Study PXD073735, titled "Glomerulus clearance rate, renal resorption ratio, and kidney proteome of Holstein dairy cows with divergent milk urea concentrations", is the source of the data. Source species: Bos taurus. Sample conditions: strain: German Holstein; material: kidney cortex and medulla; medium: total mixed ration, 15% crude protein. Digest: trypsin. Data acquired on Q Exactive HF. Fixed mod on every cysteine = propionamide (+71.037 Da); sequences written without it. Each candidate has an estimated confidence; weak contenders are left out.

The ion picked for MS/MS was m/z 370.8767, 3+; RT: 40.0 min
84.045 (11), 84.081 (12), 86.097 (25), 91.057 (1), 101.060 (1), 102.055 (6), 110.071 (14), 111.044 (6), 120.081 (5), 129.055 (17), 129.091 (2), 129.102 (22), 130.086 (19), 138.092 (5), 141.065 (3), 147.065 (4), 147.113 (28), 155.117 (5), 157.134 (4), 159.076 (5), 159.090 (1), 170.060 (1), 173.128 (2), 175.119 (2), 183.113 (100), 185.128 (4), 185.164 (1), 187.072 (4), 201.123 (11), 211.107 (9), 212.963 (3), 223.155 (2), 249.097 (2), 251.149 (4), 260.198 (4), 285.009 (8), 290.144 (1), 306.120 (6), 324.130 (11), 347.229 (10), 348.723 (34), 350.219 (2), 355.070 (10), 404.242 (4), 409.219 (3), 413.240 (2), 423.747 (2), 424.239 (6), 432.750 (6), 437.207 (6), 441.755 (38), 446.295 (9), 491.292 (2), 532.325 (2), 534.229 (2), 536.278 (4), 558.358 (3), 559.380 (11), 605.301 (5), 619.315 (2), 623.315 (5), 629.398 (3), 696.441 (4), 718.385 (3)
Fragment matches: 84.05 (E-H2O immonium) | 84.08 (K-NH3 immonium) | 86.10 (L/I immonium) | 102.06 (a1) | 110.07 (H immonium) | 129.10 (y1-H2O) | 130.09 (y1-NH3) | 147.11 (y1) | 159.08 (internal-GE-CO) | 187.07 (internal-GE) | 201.12 (a2) | 211.11 (b2-H2O) | 223.16 (internal-HL-CO) | 251.15 (internal-HL) | 260.20 (y2) | 306.12 (internal-GEH-H2O) | 324.13 (internal-GEH) | 347.23 (y3) | 348.72 (y6(2+)) | 350.22 (internal-HLV) | 404.24 (y7-H2O(2+)) | 413.24 (y7(2+)) | 432.75 (y8-H2O(2+)) | 441.76 (y8(2+)) | 446.30 (y4) | 491.29 (y9(2+)) | 534.23 (b5-H2O) | 559.38 (y5) | 696.44 (y6)
Leading candidate: EVGEHLVSIK
ID confidence: firm, 99%
Next best: none found
Modifications: none
Elemental formula: C49H83N13O16
Precursor error: +0.2 ppm
Cleavages seen: 9 of 9
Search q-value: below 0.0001
From protein: Filamin B (FLNB, E1BKX7)
Position in protein: 2001-2010
Organism: Bos taurus